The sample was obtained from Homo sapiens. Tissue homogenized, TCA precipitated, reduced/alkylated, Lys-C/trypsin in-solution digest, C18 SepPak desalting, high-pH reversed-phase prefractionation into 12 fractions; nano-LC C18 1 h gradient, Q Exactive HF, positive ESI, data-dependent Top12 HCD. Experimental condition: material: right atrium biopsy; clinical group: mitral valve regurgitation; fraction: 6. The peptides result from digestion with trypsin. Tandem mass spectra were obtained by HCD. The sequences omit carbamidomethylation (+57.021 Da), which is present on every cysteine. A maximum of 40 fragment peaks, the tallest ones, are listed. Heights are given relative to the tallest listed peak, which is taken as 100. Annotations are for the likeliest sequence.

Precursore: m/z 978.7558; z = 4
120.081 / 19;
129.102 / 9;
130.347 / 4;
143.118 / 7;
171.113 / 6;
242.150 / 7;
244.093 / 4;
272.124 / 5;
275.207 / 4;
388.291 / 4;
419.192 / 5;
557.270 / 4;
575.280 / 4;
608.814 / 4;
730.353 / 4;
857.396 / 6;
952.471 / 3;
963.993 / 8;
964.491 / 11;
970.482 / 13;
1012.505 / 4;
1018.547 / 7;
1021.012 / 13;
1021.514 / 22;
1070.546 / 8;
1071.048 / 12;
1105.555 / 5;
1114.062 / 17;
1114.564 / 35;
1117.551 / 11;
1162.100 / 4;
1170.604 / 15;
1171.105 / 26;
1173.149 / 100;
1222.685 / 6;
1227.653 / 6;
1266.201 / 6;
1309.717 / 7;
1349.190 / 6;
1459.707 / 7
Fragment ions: {"275.207": "y2", "388.291": "y3", "963.993": "y18++", "1021.012": "y19++", "1070.546": "y20++", "1114.062": "y21++", "1170.604": "y22++", "964.491": "y37++++", "171.113": "b2", "242.150": "b3", "857.396": "b9", "970.482": "b10", "1117.551": "b11", "1459.707": "b15", "129.102": "y1-H2O", "1012.505": "y19-NH3++", "1105.555": "y21-NH3++", "1162.100": "y22-NH3++", "952.471": "b10-H2O", "143.118": "a2", "244.093": "internal GDA", "272.124": "internal VGD", "419.192": "internal FVGD", "120.081": "imm. F", "1021.514": "y19++ isotope", "1071.048": "y20++ isotope", "1114.564": "y21++ isotope", "1171.105": "y22++ isotope"}
Possible sequences:
1) GLAADQTEALFVGDAILSVNGEDLSSATHDEAVQVLKK: probable, 90%
Modified residues: none
Calculated monoisotopic mass: 3910.9800 Da
Error: +3.6 ppm
Explained intensity: 65%
Protein match: Alpha-1-syntrophin (SNTA1, Q13424)
Organism: Homo sapiens
Observed mass: 3910.994 Da